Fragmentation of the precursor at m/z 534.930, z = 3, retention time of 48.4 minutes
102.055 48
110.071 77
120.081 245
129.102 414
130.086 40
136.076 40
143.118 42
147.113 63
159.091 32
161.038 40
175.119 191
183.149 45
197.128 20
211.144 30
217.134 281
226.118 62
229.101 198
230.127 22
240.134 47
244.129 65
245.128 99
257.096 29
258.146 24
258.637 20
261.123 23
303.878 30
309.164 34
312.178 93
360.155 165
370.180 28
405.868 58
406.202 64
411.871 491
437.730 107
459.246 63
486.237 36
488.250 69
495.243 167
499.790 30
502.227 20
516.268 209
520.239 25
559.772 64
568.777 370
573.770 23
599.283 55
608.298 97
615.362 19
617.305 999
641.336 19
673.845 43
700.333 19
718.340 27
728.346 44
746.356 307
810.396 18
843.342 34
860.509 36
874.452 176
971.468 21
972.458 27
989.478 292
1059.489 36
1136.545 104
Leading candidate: C(pyrocam)ILPFDKETGFHR (75%) / another sequence or form (25%)
Fragment assignments: 411.87 = y10³⁺, 568.78 = y9²⁺, 746.36 = y6, 989.48 = y8, 217.13 = PF-CO internal, 120.08 = imm F, 516.27 = y4, 229.10 = a2, 175.12 = y1, 874.45 = y7, 495.24 = y8²⁺, 360.16 = PFD internal, 437.73 = y7²⁺, 1136.55 = y9, 245.13 = PF internal, 608.30 = y10-H2O²⁺, 312.18 = y2, 110.07 = imm H, 488.25 = PFDK internal, 244.13 = DK internal, 559.77 = y9-H2O²⁺, 459.25 = y3, 102.06 = imm E, 240.13 = KE-H2O internal, 183.15 = LP-CO internal, 728.35 = y6-H2O, 673.85 = y11²⁺, 486.24 = y8-H2O²⁺, 309.16 = y5²⁺, 211.14 = LP internal, 257.10 = b2, 370.18 = b3, 718.34 = PFDKET internal, 972.46 = y8-NH3, 520.24 = FDKE internal, 258.15 = KE internal, 230.13 = y3²⁺, 971.47 = y8-H2O, 258.64 = y4²⁺

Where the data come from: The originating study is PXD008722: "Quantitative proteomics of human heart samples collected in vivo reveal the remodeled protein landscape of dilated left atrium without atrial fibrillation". The biological source of the sample is Homo sapiens. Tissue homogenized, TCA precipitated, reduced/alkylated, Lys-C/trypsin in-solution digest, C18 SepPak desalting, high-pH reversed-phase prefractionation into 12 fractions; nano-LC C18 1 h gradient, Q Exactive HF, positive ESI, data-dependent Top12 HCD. Proteins were cut into peptides with trypsin. How were the ions fragmented? By HCD.